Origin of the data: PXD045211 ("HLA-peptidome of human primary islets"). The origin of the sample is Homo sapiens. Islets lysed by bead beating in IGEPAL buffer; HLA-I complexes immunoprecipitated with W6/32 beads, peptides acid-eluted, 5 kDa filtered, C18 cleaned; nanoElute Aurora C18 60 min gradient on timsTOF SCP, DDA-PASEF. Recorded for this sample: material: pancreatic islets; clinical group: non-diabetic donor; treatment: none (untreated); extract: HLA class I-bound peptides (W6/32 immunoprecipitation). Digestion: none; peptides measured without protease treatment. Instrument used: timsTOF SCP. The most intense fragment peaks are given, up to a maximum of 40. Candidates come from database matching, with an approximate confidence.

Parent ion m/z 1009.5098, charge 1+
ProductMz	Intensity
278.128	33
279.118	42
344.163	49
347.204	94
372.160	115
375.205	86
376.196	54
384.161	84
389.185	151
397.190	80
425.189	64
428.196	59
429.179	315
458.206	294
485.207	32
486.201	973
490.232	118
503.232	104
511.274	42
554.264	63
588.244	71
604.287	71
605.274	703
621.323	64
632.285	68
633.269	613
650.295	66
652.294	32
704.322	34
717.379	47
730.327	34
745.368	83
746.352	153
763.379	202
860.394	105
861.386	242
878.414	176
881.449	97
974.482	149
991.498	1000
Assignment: QPYGGFLDI (confidence 0.99)
PTMs: none
Theoretical neutral mass: 1008.4916 Da
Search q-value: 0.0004
Protein match: Cyclin-G-associated kinase (GAK, O14976)
Species: Homo sapiens
Observed mass: 1008.503 Da
Order not shown by the fragments: P2-Y3
Fragment assignments:
internal GGFL: 375.205
internal FLD: 376.196
b3: 389.185
internal YGGF: 425.189
b4-H2O: 428.196
b4-NH3: 429.179
b5-H2O: 485.207
b5-NH3: 486.201
b5: 503.232
y6: 621.323
b6-H2O: 632.285
b6-NH3: 633.269
b6: 650.295
b7-H2O: 745.368
b7-NH3: 746.352
b7: 763.379
b8-H2O: 860.394
b8-NH3: 861.386
b8: 878.414
y8: 881.449
precursor-H2O: 991.498